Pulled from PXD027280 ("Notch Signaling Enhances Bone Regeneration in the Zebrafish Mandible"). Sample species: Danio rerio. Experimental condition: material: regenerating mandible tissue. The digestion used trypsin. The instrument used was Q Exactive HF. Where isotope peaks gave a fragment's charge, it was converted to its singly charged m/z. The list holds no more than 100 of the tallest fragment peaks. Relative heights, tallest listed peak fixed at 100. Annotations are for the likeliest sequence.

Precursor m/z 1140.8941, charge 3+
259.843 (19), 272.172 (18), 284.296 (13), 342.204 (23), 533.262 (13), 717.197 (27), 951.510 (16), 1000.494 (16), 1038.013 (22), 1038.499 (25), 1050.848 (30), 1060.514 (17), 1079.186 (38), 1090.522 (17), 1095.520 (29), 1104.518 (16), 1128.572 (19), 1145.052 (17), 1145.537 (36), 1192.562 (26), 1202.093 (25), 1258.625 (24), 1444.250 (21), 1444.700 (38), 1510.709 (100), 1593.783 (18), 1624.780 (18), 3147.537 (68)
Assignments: y2 +PR = 272.172, y10 = 1090.522, y19^2 = 1038.013, y20^2 +D = 1095.520, y21^2 +V = 1145.052, y23^2 +NI = 1258.625, y29 = 3147.537, b29^2 = 1510.709, y18-H2O^2 = 1000.494
Proposed sequence: SVSPYGSLNNIVDGLNSLTDHFSDLSLSSEPR (probable)
Mods: none
Theoretical neutral mass: 3419.6481 Da
Mass error: +3.6 ppm
Share of listed intensity explained: 41%
Cleavages seen: 8 of 31
Species: Danio rerio
Measured neutral mass: 3419.660 Da
Order not fixed by the main ion series: S1-S3, P4-N9, N10-I11, G14-F22, S23-S29, P31-R32